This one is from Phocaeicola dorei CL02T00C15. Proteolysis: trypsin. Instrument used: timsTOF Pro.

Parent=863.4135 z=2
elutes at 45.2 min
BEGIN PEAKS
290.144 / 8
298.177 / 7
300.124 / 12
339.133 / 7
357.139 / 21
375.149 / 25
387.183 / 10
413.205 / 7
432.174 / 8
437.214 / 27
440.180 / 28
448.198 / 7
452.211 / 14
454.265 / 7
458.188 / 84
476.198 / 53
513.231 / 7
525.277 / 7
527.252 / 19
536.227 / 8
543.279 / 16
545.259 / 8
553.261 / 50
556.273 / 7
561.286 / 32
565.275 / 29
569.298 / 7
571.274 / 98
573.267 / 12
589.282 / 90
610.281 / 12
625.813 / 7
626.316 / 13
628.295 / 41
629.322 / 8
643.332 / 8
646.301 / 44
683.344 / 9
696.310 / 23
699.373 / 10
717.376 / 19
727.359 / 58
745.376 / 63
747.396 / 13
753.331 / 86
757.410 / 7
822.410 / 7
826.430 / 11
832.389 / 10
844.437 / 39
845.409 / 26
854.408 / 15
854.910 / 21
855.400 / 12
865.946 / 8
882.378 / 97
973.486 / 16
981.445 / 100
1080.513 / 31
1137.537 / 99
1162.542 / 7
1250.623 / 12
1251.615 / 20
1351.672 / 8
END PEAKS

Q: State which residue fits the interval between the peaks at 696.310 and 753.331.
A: Taking the difference yields 57.021, in agreement with glycine (G), residue mass 57.021.

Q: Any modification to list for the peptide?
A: No modification to report.

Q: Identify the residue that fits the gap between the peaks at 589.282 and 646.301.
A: Difference 57.019, in line with glycine (G) (residue mass 57.021).

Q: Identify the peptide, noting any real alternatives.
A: GTDTTIGVVEGMQFDR
Estimated probability: 99%

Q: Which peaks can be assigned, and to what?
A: 290.144 is y2, 437.214 is y3, 565.275 is y4, 696.310 is y5, 753.331 is y6, 882.378 is y7, 981.445 is y8, 1080.513 is y9, 1137.537 is y10, 1250.623 is y11, 625.813 is y11++, 1351.672 is y12, 375.149 is b4, 476.198 is b5, 589.282 is b6, 646.301 is b7, 745.376 is b8, 844.437 is b9, 973.486 is b10, 357.139 is b4-H2O, 458.188 is b5-H2O, 571.274 is b6-H2O, 628.295 is b7-H2O, 727.359 is b8-H2O, 826.430 is b9-H2O, 561.286 is a6, 717.376 is a8, 854.408 is parent-H2O++, 854.910 is parent-NH3++

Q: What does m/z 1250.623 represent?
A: The ion at m/z 1250.623 is y11, corresponding to the last 11 residues (IGVVEGMQFDR), charge 1+.

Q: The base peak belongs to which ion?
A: m/z 981.445, ion y8, the last 8 residues (VEGMQFDR), charge 1+.